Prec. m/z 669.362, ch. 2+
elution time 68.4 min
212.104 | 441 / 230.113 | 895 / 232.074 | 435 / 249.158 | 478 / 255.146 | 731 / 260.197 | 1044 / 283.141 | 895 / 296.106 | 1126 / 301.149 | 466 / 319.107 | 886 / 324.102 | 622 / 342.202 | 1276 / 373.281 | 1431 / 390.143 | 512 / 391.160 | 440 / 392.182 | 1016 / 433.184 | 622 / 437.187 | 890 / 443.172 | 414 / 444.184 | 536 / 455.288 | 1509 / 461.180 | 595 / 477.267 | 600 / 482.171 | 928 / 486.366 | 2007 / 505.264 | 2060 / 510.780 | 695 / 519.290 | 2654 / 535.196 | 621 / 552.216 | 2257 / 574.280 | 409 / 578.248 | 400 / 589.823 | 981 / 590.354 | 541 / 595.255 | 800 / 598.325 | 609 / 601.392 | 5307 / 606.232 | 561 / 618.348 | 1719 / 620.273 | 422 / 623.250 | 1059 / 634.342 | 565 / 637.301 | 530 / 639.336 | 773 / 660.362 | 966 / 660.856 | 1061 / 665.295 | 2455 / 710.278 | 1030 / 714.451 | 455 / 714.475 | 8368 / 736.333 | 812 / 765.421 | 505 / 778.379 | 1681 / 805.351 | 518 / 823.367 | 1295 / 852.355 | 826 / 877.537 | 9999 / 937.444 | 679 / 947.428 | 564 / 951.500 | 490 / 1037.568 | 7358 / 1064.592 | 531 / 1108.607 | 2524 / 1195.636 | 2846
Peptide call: AASAC[+57.0215]YIDLIIK [99%]
Mods: carbamidomethylation on C5 | Formula: C60H100N14O18S | Monoisotopic mass: 1336.7061 Da | Explained intensity: 73%
Peak identities:
212.104 | 441 (b3-H2O) / 230.113 | 895 (b3) / 232.074 | 435 (internal-AC[+57.0215]) / 249.158 | 478 (?) / 255.146 | 731 (?) / 260.197 | 1044 (y2) / 283.141 | 895 (b4-H2O) / 296.106 | 1126 (internal-C[+57.0215]Y-CO) / 301.149 | 466 (b4) / 319.107 | 886 (internal-SAC[+57.0215]) / 324.102 | 622 (internal-C[+57.0215]Y) / 342.202 | 1276 (internal-IDL) / 373.281 | 1431 (y3) / 390.143 | 512 (internal-ASAC[+57.0215]) / 391.160 | 440 (?) / 392.182 | 1016 (internal-YID) / 433.184 | 622 (a5) / 437.187 | 890 (internal-C[+57.0215]YI) / 443.172 | 414 (b5-H2O) / 444.184 | 536 (?) / 455.288 | 1509 (internal-IDLI) / 461.180 | 595 (b5) / 477.267 | 600 (?) / 482.171 | 928 (internal-SAC[+57.0215]Y) / 486.366 | 2007 (y4) / 505.264 | 2060 (internal-YIDL) / 510.780 | 695 (y8-NH3++) / 519.290 | 2654 (y8++) / 535.196 | 621 (?) / 552.216 | 2257 (internal-C[+57.0215]YID) / 574.280 | 409 (?) / 578.248 | 400 (?) / 589.823 | 981 (?) / 590.354 | 541 (?) / 595.255 | 800 (?) / 598.325 | 609 (y10++) / 601.392 | 5307 (y5) / 606.232 | 561 (b6-H2O) / 618.348 | 1719 (?) / 620.273 | 422 (?) / 623.250 | 1059 (?) / 634.342 | 565 (?) / 637.301 | 530 (?) / 639.336 | 773 (?) / 660.362 | 966 (?) / 660.856 | 1061 (?) / 665.295 | 2455 (?) / 710.278 | 1030 (?) / 714.451 | 455 (?) / 714.475 | 8368 (y6) / 736.333 | 812 (?) / 765.421 | 505 (?) / 778.379 | 1681 (?) / 805.351 | 518 (?) / 823.367 | 1295 (?) / 852.355 | 826 (b8) / 877.537 | 9999 (y7) / 937.444 | 679 (?) / 947.428 | 564 (b9-H2O) / 951.500 | 490 (?) / 1037.568 | 7358 (y8) / 1064.592 | 531 (?) / 1108.607 | 2524 (y9) / 1195.636 | 2846 (y10)

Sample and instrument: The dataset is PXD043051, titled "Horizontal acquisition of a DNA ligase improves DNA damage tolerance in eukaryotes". The sample derives from Adineta vaga. Recorded for this sample: material: whole animal soluble protein extract. The proteins underwent trypsin digestion. The data come from timsTOF Pro.